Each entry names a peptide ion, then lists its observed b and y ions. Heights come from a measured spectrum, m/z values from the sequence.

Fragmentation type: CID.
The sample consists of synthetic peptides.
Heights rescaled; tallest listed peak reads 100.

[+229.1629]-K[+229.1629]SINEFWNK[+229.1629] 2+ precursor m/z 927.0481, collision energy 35
Peak: 376.276 / 33 "y1"
Peak: 412.237 / 1 "y4(2+)"
Peak: 476.758 / 1 "y5(2+)"
Peak: 490.319 / 44 "y2"
Peak: 515.818 / 8 "b5(2+)"
Peak: 587.428 / 68 "b1"
Peak: 589.353 / 12 "b6(2+)"
Peak: 674.460 / 20 "b2"
Peak: 676.398 / 52 "y3"
Peak: 682.392 / 7 "b7(2+)"
Peak: 739.414 / 11 "b8(2+)"
Peak: 787.544 / 24 "b3"
Peak: 823.466 / 87 "y4"
Peak: 901.587 / 37 "b4"
Peak: 952.509 / 24 "y5"
Peak: 1030.630 / 79 "b5"
Peak: 1066.552 / 41 "y6"
Peak: 1177.698 / 45 "b6"
Peak: 1179.636 / 26 "y7"
Peak: 1266.668 / 100 "y8"
Peak: 1363.777 / 38 "b7"
Peak: 1477.820 / 45 "b8"

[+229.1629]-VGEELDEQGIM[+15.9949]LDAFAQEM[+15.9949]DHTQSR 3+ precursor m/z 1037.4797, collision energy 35
Peak: 491.257 / 22 "y4"
Peak: 515.303 / 11 "b3"
Peak: 609.762 / 11 "y10(2+)"
Peak: 628.316 / 56 "y5"
Peak: 644.345 / 22 "b4"
Peak: 683.296 / 22 "y11(2+)"
Peak: 718.815 / 67 "y12(2+)"
Peak: 743.343 / 22 "y6"
Peak: 757.429 / 22 "b5"
Peak: 776.328 / 11 "y13(2+)"
Peak: 872.456 / 100 "b6"
Peak: 890.378 / 22 "y7"
Peak: 906.388 / 22 "y15(2+)"
Peak: 991.441 / 22 "y17(2+)"
Peak: 1001.499 / 67 "b7"
Peak: 1019.421 / 33 "y8"
Peak: 1119.991 / 33 "y19(2+)"
Peak: 1129.557 / 56 "b8"
Peak: 1147.480 / 22 "y9"
Peak: 1186.579 / 44 "b9"
Peak: 1218.517 / 44 "y10"
Peak: 1298.568 / 11 "y22(2+)"
Peak: 1299.663 / 78 "b10"
Peak: 1310.591 / 22 "b21(2+)"
Peak: 1361.115 / 22 "b22(2+)"
Peak: 1365.585 / 22 "y11"
Peak: 1425.144 / 22 "b23(2+)"
Peak: 1436.622 / 22 "y12"
Peak: 1446.698 / 22 "b11"
Peak: 1468.660 / 11 "b24(2+)"
Peak: 1551.649 / 22 "y13"
Peak: 1674.809 / 33 "b13"
Peak: 1745.847 / 11 "b14"

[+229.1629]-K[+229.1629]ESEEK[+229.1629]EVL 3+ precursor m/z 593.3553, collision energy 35
Peak: 294.218 / 18 "b1(2+)"
Peak: 359.239 / 100 "y4(2+)"
Peak: 402.255 / 36 "b3(2+)"
Peak: 466.776 / 64 "b4(2+)"
Peak: 531.298 / 73 "b5(2+)"
Peak: 709.927 / 27 "b6(2+)"
Peak: 716.471 / 9 "b2"
Peak: 717.471 / 45 "y4"
Peak: 774.448 / 82 "b7(2+)"
Peak: 803.503 / 64 "b3"
Peak: 846.513 / 36 "y5"
Peak: 975.556 / 9 "y6"
Peak: 1062.588 / 36 "y7"

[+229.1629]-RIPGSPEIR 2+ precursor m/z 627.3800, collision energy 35
Peak: 288.203 / 63 "y2"
Peak: 370.734 / 1 "b5(2+)"
Peak: 386.271 / 16 "b1"
Peak: 417.246 / 1 "y3"
Peak: 434.748 / 1 "y8(2+)"
Peak: 483.782 / 10 "b7(2+)"
Peak: 499.355 / 6 "b2"
Peak: 514.298 / 3 "y4"
Peak: 540.324 / 6 "b8(2+)"
Peak: 596.408 / 18 "b3"
Peak: 601.330 / 3 "y5"
Peak: 658.352 / 1 "y6"
Peak: 740.462 / 2 "b5"
Peak: 755.405 / 20 "y7"
Peak: 837.514 / 2 "b6"
Peak: 868.489 / 21 "y8"
Peak: 966.557 / 100 "b7"
Peak: 1079.641 / 15 "b8"

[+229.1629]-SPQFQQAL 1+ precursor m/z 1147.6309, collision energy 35
Peak: 542.314 / 16 "b3"
Peak: 606.325 / 3 "y5"
Peak: 689.382 / 29 "b4"
Peak: 817.441 / 59 "b5"
Peak: 831.436 / 66 "y7"
Peak: 945.499 / 88 "b6"
Peak: 1016.536 / 100 "b7"

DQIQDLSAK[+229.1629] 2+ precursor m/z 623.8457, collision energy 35
Peak: 244.093 / 17 "b2"
Peak: 357.177 / 15 "b3"
Peak: 376.276 / 83 "y1"
Peak: 445.761 / 10 "y6(2+)"
Peak: 447.313 / 51 "y2"
Peak: 485.235 / 17 "b4"
Peak: 502.303 / 24 "y7(2+)"
Peak: 534.345 / 100 "y3"
Peak: 566.332 / 15 "y8(2+)"
Peak: 600.262 / 32 "b5"
Peak: 647.429 / 27 "y4"
Peak: 713.346 / 44 "b6"
Peak: 762.456 / 27 "y5"
Peak: 800.378 / 29 "b7"
Peak: 871.416 / 34 "b8"
Peak: 890.514 / 27 "y6"
Peak: 1003.599 / 7 "y7"

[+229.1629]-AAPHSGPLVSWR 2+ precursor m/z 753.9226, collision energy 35
Peak: 301.207 / 28 "b1"
Peak: 361.198 / 6 "y2"
Peak: 372.244 / 47 "b2"
Peak: 375.708 / 20 "b6(2+)"
Peak: 379.221 / 1 "y6(2+)"
Peak: 424.235 / 8 "b7(2+)"
Peak: 448.230 / 8 "y3"
Peak: 469.297 / 3 "b3"
Peak: 480.777 / 13 "b8(2+)"
Peak: 519.778 / 7 "y9(2+)"
Peak: 530.311 / 15 "b9(2+)"
Peak: 547.299 / 5 "y4"
Peak: 568.304 / 8 "y10(2+)"
Peak: 573.827 / 7 "b10(2+)"
Peak: 603.823 / 3 "y11(2+)"
Peak: 606.356 / 17 "b4"
Peak: 660.383 / 2 "y5"
Peak: 666.867 / 7 "b11(2+)"
Peak: 693.388 / 15 "b5"
Peak: 814.457 / 21 "y7"
Peak: 847.462 / 4 "b7"
Peak: 901.489 / 28 "y8"
Peak: 960.546 / 6 "b8"
Peak: 1038.548 / 8 "y9"
Peak: 1059.615 / 11 "b9"
Peak: 1135.601 / 100 "y10"
Peak: 1146.647 / 7 "b10"
Peak: 1206.638 / 19 "y11"
Peak: 1332.726 / 7 "b11"

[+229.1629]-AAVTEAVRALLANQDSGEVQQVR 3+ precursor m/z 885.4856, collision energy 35
Peak: 301.207 / 11 "b1"
Peak: 372.244 / 11 "b2"
Peak: 402.246 / 2 "y3"
Peak: 471.313 / 13 "b3"
Peak: 514.309 / 12 "b8(2+)"
Peak: 530.305 / 6 "y4"
Peak: 549.827 / 4 "b9(2+)"
Peak: 572.361 / 7 "b4"
Peak: 573.281 / 4 "y10(2+)"
Peak: 606.369 / 15 "b10(2+)"
Peak: 629.373 / 38 "y5"
Peak: 630.302 / 9 "y11(2+)"
Peak: 662.911 / 16 "b11(2+)"
Peak: 665.821 / 2 "y12(2+)"
Peak: 698.430 / 24 "b12(2+)"
Peak: 701.403 / 22 "b5"
Peak: 755.451 / 18 "b13(2+)"
Peak: 758.416 / 1 "y6"
Peak: 772.440 / 16 "b6"
Peak: 815.437 / 11 "y7"
Peak: 819.480 / 22 "b14(2+)"
Peak: 871.509 / 33 "b7"
Peak: 876.994 / 42 "b15(2+)"
Peak: 892.474 / 1 "y16(2+)"
Peak: 902.469 / 100 "y8"
Peak: 920.510 / 7 "b16(2+)"
Peak: 942.008 / 3 "y17(2+)"
Peak: 949.021 / 8 "b17(2+)"
Peak: 977.527 / 44 "y18(2+)"
Peak: 1013.542 / 52 "b18(2+)"
Peak: 1017.496 / 19 "y9"
Peak: 1027.610 / 2 "b8"
Peak: 1042.048 / 4 "y19(2+)"
Peak: 1063.076 / 21 "b19(2+)"
Peak: 1092.572 / 23 "y20(2+)"
Peak: 1098.647 / 3 "b9"
Peak: 1127.105 / 21 "b20(2+)"
Peak: 1142.106 / 30 "y21(2+)"
Peak: 1145.555 / 7 "y10"
Peak: 1177.625 / 23 "y22(2+)"
Peak: 1191.135 / 15 "b21(2+)"
Peak: 1211.731 / 5 "b10"
Peak: 1240.669 / 34 "b22(2+)"
Peak: 1259.597 / 11 "y11"
Peak: 1324.815 / 6 "b11"
Peak: 1330.635 / 14 "y12"
Peak: 1395.852 / 5 "b12"
Peak: 1443.719 / 8 "y13"
Peak: 1509.895 / 2 "b13"
Peak: 1556.803 / 3 "y14"
Peak: 1627.840 / 4 "y15"
Peak: 1637.954 / 1 "b14"
Peak: 1752.981 / 1 "b15"

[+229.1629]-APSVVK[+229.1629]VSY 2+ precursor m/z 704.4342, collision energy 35
Peak: 301.207 / 38 "b1"
Peak: 398.260 / 2 "b2"
Peak: 485.292 / 4 "b3"
Peak: 520.847 / 45 "b6(2+)"
Peak: 554.334 / 6 "y8(2+)"
Peak: 570.381 / 48 "b7(2+)"
Peak: 584.361 / 8 "b4"
Peak: 613.897 / 35 "b8(2+)"
Peak: 683.429 / 9 "b5"
Peak: 725.440 / 12 "y4"
Peak: 824.508 / 10 "y5"
Peak: 923.576 / 5 "y6"
Peak: 1010.608 / 3 "y7"
Peak: 1107.661 / 100 "y8"

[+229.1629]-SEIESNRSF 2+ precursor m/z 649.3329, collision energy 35
Peak: 253.118 / 5 "y2"
Peak: 317.202 / 12 "b1"
Peak: 409.219 / 4 "y3"
Peak: 446.245 / 47 "b2"
Peak: 523.262 / 100 "y4"
Peak: 559.329 / 33 "b3"
Peak: 566.793 / 26 "b8(2+)"
Peak: 610.294 / 67 "y5"
Peak: 688.371 / 82 "b4"
Peak: 739.337 / 16 "y6"
Peak: 775.404 / 16 "b5"
Peak: 852.421 / 37 "y7"
Peak: 889.446 / 16 "b6"
Peak: 981.464 / 11 "y8"

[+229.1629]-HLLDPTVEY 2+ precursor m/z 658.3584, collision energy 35
Peak: 311.124 / 3 "y2"
Peak: 354.716 / 1 "b4(2+)"
Peak: 410.192 / 2 "y3"
Peak: 453.766 / 9 "b6(2+)"
Peak: 480.313 / 6 "b2"
Peak: 503.300 / 12 "b7(2+)"
Peak: 567.821 / 100 "b8(2+)"
Peak: 593.397 / 9 "b3"
Peak: 608.293 / 19 "y5"
Peak: 708.424 / 29 "b4"
Peak: 723.320 / 3 "y6"
Peak: 906.525 / 6 "b6"
Peak: 1005.593 / 30 "b7"
Peak: 1134.636 / 1 "b8"

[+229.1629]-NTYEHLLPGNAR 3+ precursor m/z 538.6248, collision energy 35
Peak: 175.119 / 5 "y1"
Peak: 246.156 / 2 "y2"
Peak: 344.213 / 2 "b1"
Peak: 370.724 / 5 "y7(2+)"
Peak: 417.220 / 3 "y4"
Peak: 437.716 / 100 "b5(2+)"
Peak: 439.254 / 7 "y8(2+)"
Peak: 445.261 / 1 "b2"
Peak: 494.258 / 81 "b6(2+)"
Peak: 503.775 / 3 "y9(2+)"
Peak: 514.273 / 66 "y5"
Peak: 550.801 / 27 "b7(2+)"
Peak: 599.327 / 1 "b8(2+)"
Peak: 608.324 / 11 "b3"
Peak: 627.357 / 27 "y6"
Peak: 635.831 / 3 "y11(2+)"
Peak: 684.859 / 2 "b10(2+)"
Peak: 720.378 / 9 "b11(2+)"
Peak: 737.367 / 18 "b4"
Peak: 740.441 / 10 "y7"
Peak: 874.426 / 5 "b5"
Peak: 877.500 / 4 "y8"